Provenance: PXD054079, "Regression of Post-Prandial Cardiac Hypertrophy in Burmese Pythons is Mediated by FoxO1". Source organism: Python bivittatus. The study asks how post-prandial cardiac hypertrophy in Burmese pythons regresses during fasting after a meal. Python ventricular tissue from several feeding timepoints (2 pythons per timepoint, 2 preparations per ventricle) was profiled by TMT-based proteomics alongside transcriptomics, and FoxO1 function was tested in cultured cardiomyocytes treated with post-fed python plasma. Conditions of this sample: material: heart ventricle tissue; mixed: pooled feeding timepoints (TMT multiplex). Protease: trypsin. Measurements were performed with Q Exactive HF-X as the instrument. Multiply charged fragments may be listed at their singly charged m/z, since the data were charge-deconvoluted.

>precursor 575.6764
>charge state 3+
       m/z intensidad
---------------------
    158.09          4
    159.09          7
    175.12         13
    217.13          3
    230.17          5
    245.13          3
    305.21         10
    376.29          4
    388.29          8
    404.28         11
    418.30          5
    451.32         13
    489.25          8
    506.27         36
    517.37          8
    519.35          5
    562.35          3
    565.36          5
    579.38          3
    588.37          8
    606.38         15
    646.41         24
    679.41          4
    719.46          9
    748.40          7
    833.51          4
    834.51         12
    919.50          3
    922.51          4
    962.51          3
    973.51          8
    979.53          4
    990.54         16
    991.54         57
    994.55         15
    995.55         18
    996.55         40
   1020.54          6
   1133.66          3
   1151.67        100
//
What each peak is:
451.32 → y1 +K(tmtpro)
565.36 → y2 +N
679.41 → y3 +N
418.30 → b1 +(tmtpro)-L
519.35 → b2 +T
606.38 → b3 +S
719.46 → b4 +L
833.51 → b5 +N
588.37 → b3-H2O
305.21 → whole tag
Possible peptides:
1. (tmtpro)-LTSLNVNNNK(tmtpro), strong
Formula: C62[13C]14H131N17[15N]4O23; Intensity explained: 15%; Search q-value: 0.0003; Protein match: Mimecan (OGN, A0A9F2N9E9); Location: 188-197; Species: Python bivittatus; Neutral mass: 1724.007 Da; Residues the ladder does not order: V6-N7